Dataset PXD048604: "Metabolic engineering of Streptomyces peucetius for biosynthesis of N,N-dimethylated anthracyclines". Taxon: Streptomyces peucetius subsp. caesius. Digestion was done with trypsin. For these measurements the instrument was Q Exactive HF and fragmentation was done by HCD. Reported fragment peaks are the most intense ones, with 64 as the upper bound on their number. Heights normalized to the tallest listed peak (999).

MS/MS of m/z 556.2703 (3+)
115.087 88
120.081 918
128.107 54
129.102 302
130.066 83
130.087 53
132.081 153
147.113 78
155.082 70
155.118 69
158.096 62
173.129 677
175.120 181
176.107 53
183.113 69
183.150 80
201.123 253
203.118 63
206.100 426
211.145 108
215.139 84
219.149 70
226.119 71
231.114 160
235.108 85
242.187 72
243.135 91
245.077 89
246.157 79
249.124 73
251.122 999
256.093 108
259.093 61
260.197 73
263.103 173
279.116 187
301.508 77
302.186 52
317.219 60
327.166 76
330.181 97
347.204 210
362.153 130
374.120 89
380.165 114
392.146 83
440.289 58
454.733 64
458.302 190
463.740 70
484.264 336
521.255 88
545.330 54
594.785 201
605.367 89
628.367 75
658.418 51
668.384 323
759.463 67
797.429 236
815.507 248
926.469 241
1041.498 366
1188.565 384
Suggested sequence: MFTVFDEELAHTAR
Probability: 0.99
Modifications: none; Mass error: +4.2 ppm; Matched intensity: 69%; Order not fixed by the main ion series: M1-F2, L9-A10
Labelled peaks:
251.122 a2
120.081 Imm-F
173.129 TV-28 internal
1188.565 y10
1041.498 y9
484.264 y4
668.384 y6
201.123 TV internal
926.469 y8
797.429 y7
347.204 y3
594.785 y10^2
279.116 b2
175.120 y1
263.103 FD internal
231.114 FT-18 internal
362.153 b3-18
380.165 b3
330.181 y3-17
243.135 EL internal
374.120 DEE internal
245.077 DE internal
521.255 y9^2
235.108 FD-28 internal
215.139 EL-28 internal
392.146 FDE internal
246.157 y2
249.124 FT internal
463.740 y8^2
183.113 TV-18 internal
454.733 y8-18^2
259.093 EE internal